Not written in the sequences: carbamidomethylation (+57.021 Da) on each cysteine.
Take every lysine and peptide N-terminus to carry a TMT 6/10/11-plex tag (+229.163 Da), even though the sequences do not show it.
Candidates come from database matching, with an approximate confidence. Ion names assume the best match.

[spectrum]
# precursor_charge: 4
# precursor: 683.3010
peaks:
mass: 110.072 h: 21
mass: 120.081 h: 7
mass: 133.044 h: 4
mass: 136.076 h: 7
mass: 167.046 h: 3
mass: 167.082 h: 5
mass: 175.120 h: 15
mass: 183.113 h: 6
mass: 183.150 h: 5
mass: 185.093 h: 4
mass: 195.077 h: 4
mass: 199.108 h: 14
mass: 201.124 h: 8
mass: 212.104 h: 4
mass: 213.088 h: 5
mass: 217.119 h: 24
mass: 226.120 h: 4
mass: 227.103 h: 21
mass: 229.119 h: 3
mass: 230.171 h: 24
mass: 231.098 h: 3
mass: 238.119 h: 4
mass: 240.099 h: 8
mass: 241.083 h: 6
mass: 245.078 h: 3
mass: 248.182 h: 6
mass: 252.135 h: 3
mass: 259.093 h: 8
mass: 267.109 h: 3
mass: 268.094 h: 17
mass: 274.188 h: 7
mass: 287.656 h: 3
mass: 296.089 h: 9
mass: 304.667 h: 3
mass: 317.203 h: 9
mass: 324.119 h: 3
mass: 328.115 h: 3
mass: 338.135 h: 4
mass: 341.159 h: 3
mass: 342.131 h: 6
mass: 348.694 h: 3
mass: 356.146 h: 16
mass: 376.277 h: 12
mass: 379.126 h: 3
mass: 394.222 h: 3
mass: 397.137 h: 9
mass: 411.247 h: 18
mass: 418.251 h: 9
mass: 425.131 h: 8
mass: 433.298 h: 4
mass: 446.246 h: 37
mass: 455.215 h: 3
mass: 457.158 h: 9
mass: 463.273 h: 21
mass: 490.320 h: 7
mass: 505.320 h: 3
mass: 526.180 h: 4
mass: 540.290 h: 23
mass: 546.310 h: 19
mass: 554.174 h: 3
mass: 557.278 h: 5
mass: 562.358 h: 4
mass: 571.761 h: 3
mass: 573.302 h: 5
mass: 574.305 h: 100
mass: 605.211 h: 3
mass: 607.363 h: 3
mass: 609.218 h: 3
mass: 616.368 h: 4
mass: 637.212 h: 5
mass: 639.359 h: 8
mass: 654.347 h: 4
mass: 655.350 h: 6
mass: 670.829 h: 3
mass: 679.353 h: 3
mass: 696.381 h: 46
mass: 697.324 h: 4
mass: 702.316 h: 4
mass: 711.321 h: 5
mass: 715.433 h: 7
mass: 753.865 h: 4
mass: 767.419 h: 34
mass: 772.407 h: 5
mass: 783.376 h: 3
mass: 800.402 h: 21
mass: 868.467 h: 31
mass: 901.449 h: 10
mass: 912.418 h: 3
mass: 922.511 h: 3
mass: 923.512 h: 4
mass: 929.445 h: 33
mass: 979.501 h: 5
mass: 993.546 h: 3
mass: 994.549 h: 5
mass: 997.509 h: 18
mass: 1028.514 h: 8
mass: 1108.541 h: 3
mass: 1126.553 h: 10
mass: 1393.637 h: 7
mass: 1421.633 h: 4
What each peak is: 110.07 is imm(H), 175.12 is y1, 199.11 is internal PE-CO, 201.12 is internal EV-CO, 213.09 is internal ET-H2O, 226.12 is internal QP, 227.10 is internal PE, 229.12 is internal EV, 230.17 is cleaved tag, 231.10 is internal ET, 241.08 is internal EE-H2O, 259.09 is internal EE, 267.11 is internal EH, 274.19 is y2, 317.20 is b1, 338.14 is internal PEE-H2O, 348.69 is y6++, 356.15 is internal PEE, 394.22 is y3-NH3, 411.25 is y3, 418.25 is a2, 446.25 is b2, 455.22 is internal PEEV, 540.29 is y4, 546.31 is a3, 557.28 is b3-NH3, 574.31 is b3, 639.36 is y5, 679.35 is y6-NH3, 696.38 is y6, 767.42 is y7, 772.41 is a5, 783.38 is b5-NH3, 800.40 is b5, 868.47 is y8, 901.45 is a6, 912.42 is b6-NH3, 929.45 is b6, 979.50 is y9-H2O, 997.51 is y9, 1028.51 is b7, 1108.54 is y10-H2O, 1126.55 is y10
Proposed peptide: SEQPEEVLS[Phospho]S[Phospho]EEETAGVEHVR (0.99)
Modified residues: phosphorylation on S9 and phosphorylation on S10
Mass error: +2.8 ppm
Cleavages seen: 16 of 20
Protein: Receptor-type tyrosine-protein phosphatase N2 (Ptprn2, P80560)
Residues: 414-434
Measured neutral mass: 2729.175 Da
Order taken from the database: P4-E5, L8-E11

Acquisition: Material from Mus musculus was analysed. Recorded for this sample: strain: C57BL/6J; material: pancreatic islets.